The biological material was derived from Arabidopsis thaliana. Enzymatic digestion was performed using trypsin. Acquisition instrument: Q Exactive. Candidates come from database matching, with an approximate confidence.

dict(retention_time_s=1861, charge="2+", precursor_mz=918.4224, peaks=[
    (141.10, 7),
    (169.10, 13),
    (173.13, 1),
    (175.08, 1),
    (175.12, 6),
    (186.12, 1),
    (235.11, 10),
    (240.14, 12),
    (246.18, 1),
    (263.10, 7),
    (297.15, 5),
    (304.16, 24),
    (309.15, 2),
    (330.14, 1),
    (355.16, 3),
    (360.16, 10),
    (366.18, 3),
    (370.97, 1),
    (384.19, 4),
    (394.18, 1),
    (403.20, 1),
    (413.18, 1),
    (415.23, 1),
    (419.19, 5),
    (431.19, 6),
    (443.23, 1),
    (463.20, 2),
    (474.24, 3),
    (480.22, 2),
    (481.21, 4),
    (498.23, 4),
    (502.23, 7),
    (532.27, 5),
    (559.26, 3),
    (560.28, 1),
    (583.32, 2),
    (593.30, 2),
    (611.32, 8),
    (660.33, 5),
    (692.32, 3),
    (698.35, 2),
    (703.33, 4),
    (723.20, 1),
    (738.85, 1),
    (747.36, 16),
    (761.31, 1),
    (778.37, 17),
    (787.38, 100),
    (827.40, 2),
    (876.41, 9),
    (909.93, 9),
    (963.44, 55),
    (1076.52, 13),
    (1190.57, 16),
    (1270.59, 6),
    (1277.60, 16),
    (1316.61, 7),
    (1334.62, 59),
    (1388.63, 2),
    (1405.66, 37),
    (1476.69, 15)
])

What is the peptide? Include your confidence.
DFPAAGSNISESQLDER
Certainty: 99%

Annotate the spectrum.
141.10 = PA-CO internal, 169.10 = PA internal, 175.12 = y1, 235.11 = a2, 240.14 = PAA internal, 263.10 = b2, 297.15 = PAAG internal, 304.16 = y2, 330.14 = AGSN internal, 360.16 = b3, 384.19 = PAAGS internal, 403.20 = a4, 413.18 = b4-H2O, 419.19 = y3, 431.19 = b4, 474.24 = a5, 498.23 = PAAGSN internal, 502.23 = b5, 532.27 = y4, 559.26 = b6, 660.33 = y5, 703.33 = y13^2+, 738.85 = y14^2+, 747.36 = y6, 778.37 = y15-H2O^2+, 787.38 = y15^2+, 876.41 = y7, 963.44 = y8, 1076.52 = y9, 1190.57 = y10, 1277.60 = y11, 1316.61 = y12-H2O, 1334.62 = y12, 1388.63 = y13-NH3, 1405.66 = y13, 1476.69 = y14

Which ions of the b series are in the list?
b2, b3, b4, b5 and b6.

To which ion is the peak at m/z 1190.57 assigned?
m/z 1190.57 is labelled y10, which refers to the last 10 residues (NISESQLDER), charge 1+.